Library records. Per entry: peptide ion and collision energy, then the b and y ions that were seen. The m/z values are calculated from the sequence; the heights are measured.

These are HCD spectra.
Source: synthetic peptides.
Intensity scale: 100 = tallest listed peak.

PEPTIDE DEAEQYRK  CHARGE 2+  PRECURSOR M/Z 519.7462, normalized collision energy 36
147.113   32 y1+; 245.077   100 b2+; 303.214   7 y2+; 316.114   10 b3+; 397.711   22 y6++; 466.277   33 y3+
594.336   55 y4+; 723.378   55 y5+; 794.416   87 y6+

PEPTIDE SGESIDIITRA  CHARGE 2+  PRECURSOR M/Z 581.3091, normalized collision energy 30
145.061   19 b2+; 246.156   6 y2+; 274.103   29 b3+; 347.204   18 y3+; 361.135   17 b4+; 460.288   36 y4+
474.219   4 b5+; 573.372   30 y5+; 589.246   6 b6+; 688.399   100 y6+; 702.330   2 b7+; 801.483   26 y7+
888.515   42 y8+; 1017.557   3 y9+; 1074.579   2 y10+

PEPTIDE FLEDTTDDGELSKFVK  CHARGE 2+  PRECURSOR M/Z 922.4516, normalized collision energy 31
147.113   33 y1+; 246.181   20 y2+; 261.160   100 b2+; 390.202   16 b3+; 393.250   28 y3+; 505.229   17 b4+
511.779   3 y9++; 521.345   21 y4+; 569.293   2 y10++; 606.277   10 b5+; 608.377   34 y5+; 619.817   6 y11++
670.341   10 y12++; 707.325   2 b6+; 721.461   22 y6+; 727.854   10 y13++; 792.375   20 y14++; 822.352   1 b7+
848.917   11 y15++; 849.399   11 b15++; 850.503   6 y7+; 907.525   47 y8+; 937.379   3 b8+; 1022.552   34 y9+
1123.443   4 b10+; 1137.579   34 y10+; 1236.527   2 b11+; 1238.626   36 y11+; 1339.674   25 y12+; 1454.701   28 y13+
1583.744   28 y14+; 1598.722   3 b14+; 1697.791   3 b15+

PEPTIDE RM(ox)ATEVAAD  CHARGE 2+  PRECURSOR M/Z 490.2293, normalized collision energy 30
134.045   26 y1+; 205.082   57 y2+; 276.119   7 y3+; 303.139   5 b5++; 352.673   24 b6++; 375.187   3 y4+
388.192   17 b7++; 423.711   3 b8++; 605.278   61 y6+; 676.315   6 y7+; 704.340   81 b6+; 775.377   100 b7+
846.414   6 b8+

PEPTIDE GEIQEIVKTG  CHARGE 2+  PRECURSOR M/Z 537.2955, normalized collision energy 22
177.087   63 y2+; 187.071   32 b2+; 300.155   36 b3+; 305.182   95 y3+; 387.721   20 y7++; 404.250   42 y4+
428.214   19 b4+; 444.263   80 y8++; 449.256   20 b8++; 499.779   26 b9++; 508.785   2 y9++; 517.334   37 y5+
557.257   28 b5+; 646.377   73 y6+; 670.341   50 b6+; 769.409   100 b7+; 774.436   77 y7+; 887.520   26 y8+
897.504   18 b8+